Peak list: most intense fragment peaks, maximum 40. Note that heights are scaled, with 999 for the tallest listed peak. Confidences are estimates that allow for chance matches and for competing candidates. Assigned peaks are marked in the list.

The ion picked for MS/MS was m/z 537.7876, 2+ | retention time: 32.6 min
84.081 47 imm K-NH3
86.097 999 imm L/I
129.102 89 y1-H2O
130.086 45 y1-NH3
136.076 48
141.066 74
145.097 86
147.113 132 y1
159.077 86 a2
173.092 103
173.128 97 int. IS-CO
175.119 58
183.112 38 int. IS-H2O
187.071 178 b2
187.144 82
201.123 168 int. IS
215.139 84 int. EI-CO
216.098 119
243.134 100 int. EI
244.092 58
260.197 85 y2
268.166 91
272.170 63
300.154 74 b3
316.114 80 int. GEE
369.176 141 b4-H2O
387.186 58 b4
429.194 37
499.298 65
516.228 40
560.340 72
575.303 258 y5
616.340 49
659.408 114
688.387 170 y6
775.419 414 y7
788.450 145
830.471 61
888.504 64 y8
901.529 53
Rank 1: ADISIGEEIK
Est. probability: 99%
Explained intensity: 71% | Backbone bonds with an ion: 6 of 9 | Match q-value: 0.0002 | From protein: Farnesol dehydrogenase-like (PSYICH_LOCUS7522, A0A9P0CMN1) | Order taken from the database: A1-D2, G6-E8

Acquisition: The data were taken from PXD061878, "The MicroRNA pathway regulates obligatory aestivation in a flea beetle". The sample originates from Psylliodes chrysocephalus. Sample conditions: material: whole body, adult females (pool of 4). Proteins were digested with trypsin. MS2 spectra: HCD, acquired on Q Exactive.